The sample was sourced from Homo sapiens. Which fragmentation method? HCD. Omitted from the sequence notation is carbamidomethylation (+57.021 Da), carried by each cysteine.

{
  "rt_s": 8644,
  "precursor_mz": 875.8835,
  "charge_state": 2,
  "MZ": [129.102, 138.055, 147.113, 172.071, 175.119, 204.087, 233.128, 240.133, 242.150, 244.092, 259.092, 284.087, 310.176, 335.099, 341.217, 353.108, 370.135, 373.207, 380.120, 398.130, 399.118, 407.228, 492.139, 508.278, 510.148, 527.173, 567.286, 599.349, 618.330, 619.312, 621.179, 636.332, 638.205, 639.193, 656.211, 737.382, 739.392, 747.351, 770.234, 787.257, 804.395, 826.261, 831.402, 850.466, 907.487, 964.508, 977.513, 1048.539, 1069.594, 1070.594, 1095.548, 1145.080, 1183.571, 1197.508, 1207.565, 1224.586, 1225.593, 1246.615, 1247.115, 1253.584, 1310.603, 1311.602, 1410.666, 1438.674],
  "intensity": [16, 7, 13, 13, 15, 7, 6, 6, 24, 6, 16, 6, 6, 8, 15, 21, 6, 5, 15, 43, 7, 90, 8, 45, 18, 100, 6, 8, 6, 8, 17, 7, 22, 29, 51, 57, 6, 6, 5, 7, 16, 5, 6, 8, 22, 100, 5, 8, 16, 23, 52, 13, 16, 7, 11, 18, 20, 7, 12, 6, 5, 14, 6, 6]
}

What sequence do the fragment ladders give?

The precursor ion (m/z 875.8835, charge 2+) has a neutral mass of 1749.752 Da.

y ions read from the C-terminal end; the starting point is water plus a proton (19.018):
y1 147.113: +128.095 = K
y2 310.176: +163.063 = Y
y3 407.228: +97.052 = P
y4 508.278: +101.050 = T
y5 636.332: +128.054 = Q
y6 737.382: +101.050 = T
y7 850.466: +113.084 = L/I
y8 907.487: +57.021 = G
y9 964.508: +57.021 = G
y10 1095.548: +131.040 = M
y11 1224.586: +129.038 = E
Remainder from the last y ion to MH+: 526.17 = a gap that this step does not resolve

In the b series, reading runs from the N-terminus and begins at a proton (1.007):
b 284.087: +283.080 = a gap that this step does not resolve
b 398.130: +114.043 = N
b 527.173: +129.043 = E
b 656.211: +129.038 = E
b 787.257: +131.046 = M

The steps fix <283.080>NEEMGGLTQTPYK, where a mass stands for residues that they leave open. Each L may be isoleucine.

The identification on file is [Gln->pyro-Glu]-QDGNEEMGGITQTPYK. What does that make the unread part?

283.080: [Gln->pyro-Glu]-QDG, 283.080 by calculation
Its calculated mass is 1749.752 Da, and the precursor gives 1749.752.

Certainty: 0.99
Fragment ions: {"y(9)": 964.51, "b(5)": 527.17, "y(3)": 407.23, "y(6)": 737.38, "y(10)": 1095.55, "b(6)": 656.21, "y(4)": 508.28, "b(4)": 398.13, "b(6)-NH3": 639.19, "b(6)-H2O": 638.21, "y(8)": 907.49, "y(11)+i": 1225.59, "y(11)": 1224.59, "b(5)-NH3": 510.15, "internal EE": 259.09, "y(1)-H2O": 129.10, "b(4)-H2O": 380.12, "internal GN": 172.07, "y(1)": 147.11, "y(11)-NH3": 1207.57, "y(7)": 850.47, "y(5)-NH3": 619.31, "y(5)": 636.33, "b(7)": 787.26, "internal NE": 244.09, "y(2)": 310.18, "b(3)": 284.09, "a(4)": 370.14, "b(8)-H2O": 826.26, "b(7)-NH3": 770.23}